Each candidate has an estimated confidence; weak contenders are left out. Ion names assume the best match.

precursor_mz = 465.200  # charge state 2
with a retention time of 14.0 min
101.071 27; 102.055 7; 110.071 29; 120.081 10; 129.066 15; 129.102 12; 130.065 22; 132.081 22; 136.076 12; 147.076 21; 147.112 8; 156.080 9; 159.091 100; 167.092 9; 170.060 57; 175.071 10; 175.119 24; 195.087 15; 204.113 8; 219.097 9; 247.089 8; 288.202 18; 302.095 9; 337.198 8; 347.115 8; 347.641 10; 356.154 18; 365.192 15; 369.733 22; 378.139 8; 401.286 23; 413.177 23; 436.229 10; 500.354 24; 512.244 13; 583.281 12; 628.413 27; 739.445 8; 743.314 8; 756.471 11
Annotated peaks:
- y2 +AE, 219.097
- y3 +H, 356.154
- y4 +G, 413.177
- y5 +V, 512.244
- y6 +A, 583.281
- y7 +C[Carbamidomethyl], 743.314
- b2 +WC[Carbamidomethyl], 347.115
- internal-AVGH, 365.192
- immonium E, 102.055
- immonium H, 110.071
- immonium W, 159.091
Proposed peptide: WC[Carbamidomethyl]AVGHAE [high, 99%]
Mods: carbamidomethylation on C2; Elemental formula: C40H56N12O12S; Share of listed intensity explained: 34%; Backbone bonds with an ion: 6 of 7; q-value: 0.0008; Precursor neutral mass: 928.385 Da

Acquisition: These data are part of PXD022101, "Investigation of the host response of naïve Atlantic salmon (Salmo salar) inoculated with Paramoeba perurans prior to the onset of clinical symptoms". The sample is from Salmo salar. Sample details: material: blood serum. Protease: trypsin. Run on Q Exactive, fragmented with HCD.